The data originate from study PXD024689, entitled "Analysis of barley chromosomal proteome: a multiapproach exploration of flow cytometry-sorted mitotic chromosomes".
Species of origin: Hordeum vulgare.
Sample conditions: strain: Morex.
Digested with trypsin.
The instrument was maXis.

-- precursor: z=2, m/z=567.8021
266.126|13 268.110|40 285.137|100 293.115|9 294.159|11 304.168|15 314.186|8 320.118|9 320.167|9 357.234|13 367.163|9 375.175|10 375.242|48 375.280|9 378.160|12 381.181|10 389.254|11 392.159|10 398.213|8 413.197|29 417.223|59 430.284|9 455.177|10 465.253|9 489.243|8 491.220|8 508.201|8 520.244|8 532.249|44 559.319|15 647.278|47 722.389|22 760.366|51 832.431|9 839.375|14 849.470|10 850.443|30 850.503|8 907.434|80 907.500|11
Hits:
- VKFLDDQNR - secure, 99%
PTMs: none; Chemical formula: C49H79N15O16; Monoisotopic mass: 1133.5829 Da; Intensity explained: 43%; Cleavages seen: 5 of 8; Protein's organism: Hordeum vulgare; Measured neutral mass: 1133.590 Da; Residues the ladder does not order: V1-K2, Q7-R9
Annotation: 357.23 b3-18, 375.24 b3, 389.25 internal KFL, 417.22 y3, 491.22 internal FLDD, 532.25 y4, 647.28 y5, 760.37 y6, 907.43 y7